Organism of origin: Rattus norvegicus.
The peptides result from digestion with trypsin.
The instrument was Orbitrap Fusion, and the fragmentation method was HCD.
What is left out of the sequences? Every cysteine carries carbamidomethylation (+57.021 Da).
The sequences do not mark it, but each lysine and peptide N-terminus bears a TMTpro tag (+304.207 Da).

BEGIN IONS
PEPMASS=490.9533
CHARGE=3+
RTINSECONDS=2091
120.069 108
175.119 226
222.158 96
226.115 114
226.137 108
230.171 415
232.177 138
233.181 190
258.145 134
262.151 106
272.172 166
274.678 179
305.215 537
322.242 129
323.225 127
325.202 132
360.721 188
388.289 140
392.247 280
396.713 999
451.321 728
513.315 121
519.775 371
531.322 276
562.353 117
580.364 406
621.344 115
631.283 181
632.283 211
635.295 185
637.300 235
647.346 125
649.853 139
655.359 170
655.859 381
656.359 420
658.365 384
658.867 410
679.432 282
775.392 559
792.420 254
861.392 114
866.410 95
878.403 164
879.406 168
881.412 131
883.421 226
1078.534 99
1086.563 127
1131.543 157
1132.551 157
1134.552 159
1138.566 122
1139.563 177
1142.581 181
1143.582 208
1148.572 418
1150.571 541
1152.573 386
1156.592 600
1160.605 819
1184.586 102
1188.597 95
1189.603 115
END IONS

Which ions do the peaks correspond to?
{"y1 +K": 451.32, "y2 +E": 580.36, "y3 +V": 679.43, "b1 +S": 392.25, "b2(2+) +R": 274.68, "b4 +ED": 792.42, "b4(2+)": 396.71, "y2-H2O": 562.35, "b2-NH3": 531.32, "b4-NH3": 775.39, "intact tag": 305.22}

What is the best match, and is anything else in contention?
1) SREDVEK | 0.99

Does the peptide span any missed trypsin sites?
1 left uncut: after R2.

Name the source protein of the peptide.
Rho GTPase activating protein 25 (Arhgap25, A0A8I6A5M6), residues 619 to 625.

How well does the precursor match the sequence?
The error is +3.1 ppm, given a calculated m/z of 490.9518.